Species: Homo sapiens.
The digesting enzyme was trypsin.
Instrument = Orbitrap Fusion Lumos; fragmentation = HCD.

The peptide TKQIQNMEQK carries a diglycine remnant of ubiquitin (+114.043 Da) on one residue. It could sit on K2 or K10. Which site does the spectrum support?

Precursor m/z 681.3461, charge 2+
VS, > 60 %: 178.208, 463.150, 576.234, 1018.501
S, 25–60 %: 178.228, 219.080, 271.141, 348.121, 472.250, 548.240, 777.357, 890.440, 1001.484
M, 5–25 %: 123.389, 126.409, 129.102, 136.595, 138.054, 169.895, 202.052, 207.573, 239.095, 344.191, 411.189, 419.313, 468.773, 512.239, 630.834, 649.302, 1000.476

The fragment evidence, y6+ at 777.357, y7+ at 890.440 and y8+ at 1018.501, agrees with K2 but not with K10. The site is K2, that is, TK[GG]QIQNMEQK.

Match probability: 99%
Fragment assignments:
- y1-H2O+, 129.10
- b2+, 344.19
- b3+, 472.25
- y9++, 630.83
- y5+, 649.30
- y6+, 777.36
- y7+, 890.44
- y8-H2O+, 1000.48
- y8-NH3+, 1001.48
- y8+, 1018.50